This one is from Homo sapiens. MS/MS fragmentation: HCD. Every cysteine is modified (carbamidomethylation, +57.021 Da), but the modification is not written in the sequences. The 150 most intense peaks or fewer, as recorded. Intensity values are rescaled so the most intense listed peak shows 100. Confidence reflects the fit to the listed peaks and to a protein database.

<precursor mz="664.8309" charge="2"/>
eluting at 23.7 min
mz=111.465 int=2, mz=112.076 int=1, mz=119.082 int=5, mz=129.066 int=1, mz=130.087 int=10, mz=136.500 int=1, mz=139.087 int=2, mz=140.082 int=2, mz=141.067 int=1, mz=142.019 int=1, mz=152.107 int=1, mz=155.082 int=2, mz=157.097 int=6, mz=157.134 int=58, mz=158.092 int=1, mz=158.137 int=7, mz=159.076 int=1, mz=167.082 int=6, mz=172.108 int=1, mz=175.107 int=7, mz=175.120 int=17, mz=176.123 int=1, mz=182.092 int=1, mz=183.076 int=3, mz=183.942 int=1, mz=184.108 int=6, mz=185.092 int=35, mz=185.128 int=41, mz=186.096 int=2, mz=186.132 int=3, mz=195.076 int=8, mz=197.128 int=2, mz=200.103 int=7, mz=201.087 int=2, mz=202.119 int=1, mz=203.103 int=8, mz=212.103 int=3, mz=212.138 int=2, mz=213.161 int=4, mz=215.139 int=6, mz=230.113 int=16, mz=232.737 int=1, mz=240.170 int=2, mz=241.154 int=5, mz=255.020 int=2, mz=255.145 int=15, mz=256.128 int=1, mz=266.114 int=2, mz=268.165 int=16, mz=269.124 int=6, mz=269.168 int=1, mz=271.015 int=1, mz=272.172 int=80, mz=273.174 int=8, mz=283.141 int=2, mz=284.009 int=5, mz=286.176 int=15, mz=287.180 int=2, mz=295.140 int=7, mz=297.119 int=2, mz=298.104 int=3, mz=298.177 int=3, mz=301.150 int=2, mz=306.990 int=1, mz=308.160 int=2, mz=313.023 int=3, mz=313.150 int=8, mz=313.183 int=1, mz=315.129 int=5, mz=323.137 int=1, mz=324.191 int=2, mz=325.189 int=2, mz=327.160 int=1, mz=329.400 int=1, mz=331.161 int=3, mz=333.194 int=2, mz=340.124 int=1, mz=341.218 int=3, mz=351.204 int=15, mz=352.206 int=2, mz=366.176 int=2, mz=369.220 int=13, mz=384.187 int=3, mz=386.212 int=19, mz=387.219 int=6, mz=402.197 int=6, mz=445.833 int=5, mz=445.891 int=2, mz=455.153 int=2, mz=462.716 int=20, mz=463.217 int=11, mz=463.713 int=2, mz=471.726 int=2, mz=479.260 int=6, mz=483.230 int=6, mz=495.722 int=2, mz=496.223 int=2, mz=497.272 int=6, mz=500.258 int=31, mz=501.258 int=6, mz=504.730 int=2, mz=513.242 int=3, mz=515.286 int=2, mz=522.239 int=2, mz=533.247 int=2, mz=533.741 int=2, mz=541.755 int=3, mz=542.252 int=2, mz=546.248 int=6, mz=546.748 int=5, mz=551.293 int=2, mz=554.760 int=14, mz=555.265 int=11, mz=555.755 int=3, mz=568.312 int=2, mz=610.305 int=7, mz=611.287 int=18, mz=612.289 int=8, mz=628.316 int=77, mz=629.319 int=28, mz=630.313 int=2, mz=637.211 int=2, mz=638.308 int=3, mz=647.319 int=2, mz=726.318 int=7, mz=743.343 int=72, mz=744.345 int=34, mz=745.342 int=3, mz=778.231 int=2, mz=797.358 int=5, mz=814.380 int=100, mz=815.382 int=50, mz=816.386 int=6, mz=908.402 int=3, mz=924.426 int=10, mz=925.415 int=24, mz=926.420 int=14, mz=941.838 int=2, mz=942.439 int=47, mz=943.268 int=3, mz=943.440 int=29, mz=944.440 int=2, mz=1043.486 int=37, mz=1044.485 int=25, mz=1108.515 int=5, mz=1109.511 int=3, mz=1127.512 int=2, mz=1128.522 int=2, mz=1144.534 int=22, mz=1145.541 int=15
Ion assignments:
mz,ion
157.134,a2
158.092,y1-NH3
158.137,a2 isotope
172.108,int. QA-CO
175.107,int. TT-CO
175.120,y1
176.123,y1 isotope
184.108,int. NP-CO
185.092,int. TT-H2O
185.128,b2
186.096,int. TT-H2O isotope
186.132,b2 isotope
197.128,int. LT-H2O
200.103,int. QA
202.119,int. TQ-CO
203.103,int. TT
212.103,int. NP
215.139,int. LT
230.113,int. TQ
255.145,y2-NH3
268.165,b3-H2O
269.168,b3-H2O isotope
272.172,y2
273.174,y2 isotope
283.141,int. TQA-H2O
286.176,b3
287.180,b3 isotope
301.150,int. TQA
313.150,int. TTQ-H2O
315.129,int. QAD
331.161,int. TTQ
386.212,y3
387.219,y3 isotope
402.197,int. TTQA
462.716,y8-H2O 2+
463.217,y8-H2O 2+ isotope
471.726,y8 2+
483.230,y4-NH3
497.272,b5-H2O
500.258,y4
501.258,y4 isotope
513.242,y9-H2O 2+
515.286,b5
568.312,b6-H2O
611.287,y5-NH3
612.289,y5-NH3 isotope
628.316,y5
629.319,y5 isotope
726.318,y6-NH3
743.343,y6
744.345,y6 isotope
745.342,y6 2nd isotope
797.358,y7-NH3
814.380,y7
815.382,y7 isotope
816.386,y7 2nd isotope
924.426,y8-H2O
925.415,y8-NH3
926.420,y8-NH3 isotope
942.439,y8
943.440,y8 isotope
944.440,y8 2nd isotope
1043.486,y9
1044.485,y9 isotope
1127.512,y10-NH3
1128.522,y10-NH3 isotope
1144.534,y10
1145.541,y10 isotope
Likeliest peptide: ALTTQADQNNPR
Estimated probability: 99%
Modified residues: none | Share of listed intensity explained: 81% | Backbone bonds with an ion: 10 of 11 | Source protein: Large ribosomal subunit protein mL65 (MRPS30, Q9NP92) | Position in protein: 378-389 | Organism: Homo sapiens | Order not fixed by the main ion series: A1-L2